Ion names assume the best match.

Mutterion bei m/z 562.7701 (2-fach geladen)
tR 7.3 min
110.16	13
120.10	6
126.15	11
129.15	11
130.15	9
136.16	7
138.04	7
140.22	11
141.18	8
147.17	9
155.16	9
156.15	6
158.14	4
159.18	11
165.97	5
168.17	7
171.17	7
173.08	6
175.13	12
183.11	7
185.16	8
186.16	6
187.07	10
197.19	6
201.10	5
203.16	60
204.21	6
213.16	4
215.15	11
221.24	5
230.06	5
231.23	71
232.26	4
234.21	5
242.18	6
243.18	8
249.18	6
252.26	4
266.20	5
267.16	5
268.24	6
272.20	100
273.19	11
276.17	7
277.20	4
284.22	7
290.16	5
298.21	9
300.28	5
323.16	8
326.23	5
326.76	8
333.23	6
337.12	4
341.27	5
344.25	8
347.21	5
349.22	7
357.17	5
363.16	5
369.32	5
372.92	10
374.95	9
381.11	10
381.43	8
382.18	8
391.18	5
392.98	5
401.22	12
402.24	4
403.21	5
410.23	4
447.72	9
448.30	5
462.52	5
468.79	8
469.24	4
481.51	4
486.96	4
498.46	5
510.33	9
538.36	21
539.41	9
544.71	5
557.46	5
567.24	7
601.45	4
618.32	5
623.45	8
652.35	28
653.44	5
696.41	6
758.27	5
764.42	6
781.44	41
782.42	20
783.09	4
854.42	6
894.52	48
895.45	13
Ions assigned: imm. H 110.16, y1-17 158.14, y1 175.13, a2 203.16, b2-18 213.16, b2 231.23, y2 272.20, b3-18 326.23, b3 344.25, y3 401.22, y3 isotope 402.24, y7^2+ 447.72, y4 538.36, y4 isotope 539.41, y5 652.35, y5 isotope 653.44, y6-17 764.42, y6 781.44, y6 isotope 782.42, y7 894.52, y7 isotope 895.45
Top candidate: TEIENHEPR, probability 99%
Formula: C46H73N15O18 | Monoisotopic mass: 1123.5258 Da | Precursor error: -0.1 ppm | Explained intensity: 49% | Bond coverage: 7 of 8 | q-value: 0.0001 | Neutral mass: 1123.526 Da | Order not fixed by the main ion series: T1-E2

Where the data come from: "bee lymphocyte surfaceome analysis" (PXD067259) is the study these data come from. Sample origin: Apis mellifera. Conditions of this sample: material: hemocytes; extract: cell-surface tryptic shaving peptides. Protein cleavage by trypsin. Data were collected with HCD fragmentation on Orbitrap Exploris 240. The fragment scans are low resolution (about ±0.5 m/z).